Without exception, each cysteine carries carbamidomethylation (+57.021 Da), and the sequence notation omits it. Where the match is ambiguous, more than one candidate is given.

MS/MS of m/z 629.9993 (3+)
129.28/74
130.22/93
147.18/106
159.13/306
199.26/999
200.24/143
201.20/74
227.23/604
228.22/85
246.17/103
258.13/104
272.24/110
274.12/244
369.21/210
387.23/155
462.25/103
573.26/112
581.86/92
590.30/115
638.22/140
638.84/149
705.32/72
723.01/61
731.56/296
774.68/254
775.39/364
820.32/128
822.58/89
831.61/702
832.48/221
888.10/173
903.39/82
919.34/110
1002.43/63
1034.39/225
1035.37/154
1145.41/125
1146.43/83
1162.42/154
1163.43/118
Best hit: LLLSWLQDVDDKWEK
How sure: very high, 99%
Error: -0.9 ppm
Explained intensity: 70%
Bonds covered: 13 of 14
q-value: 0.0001
Residues the ladder does not order: W13-E14
Interpreted peaks:
199.26: a2
831.61: y13++
227.23: b2
159.13: imm(W)
731.56: y11++
774.68: y12++
1034.39: y8
888.10: y14++
1035.37: y8 iso1
1162.42: y9
638.22: y10++
820.32: y6
1145.41: y9-NH3
1163.43: y9 iso1
590.30: y4
919.34: y7
147.18: y1
258.13: y2-H2O
462.25: y3
581.86: y9++
822.58: y13-H2O++
1146.43: y9-NH3 iso1
705.32: y5
723.01: y11-NH3++

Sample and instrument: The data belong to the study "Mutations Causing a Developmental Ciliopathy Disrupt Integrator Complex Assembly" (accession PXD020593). Species listed for the study: Drosophila melanogaster and Homo sapiens. Nuclear extracts, anti-FLAG agarose immunoprecipitation, S-Trap digestion with trypsin; nanoLC-MS/MS on C18 PepMap column, Orbitrap Fusion, positive mode top-speed DDA with ion-trap CID MS/MS, label free. Experimental condition: strain: S2. The protease used was trypsin. For these measurements the instrument was Orbitrap Fusion. Fragment m/z values are accurate only to about 0.5.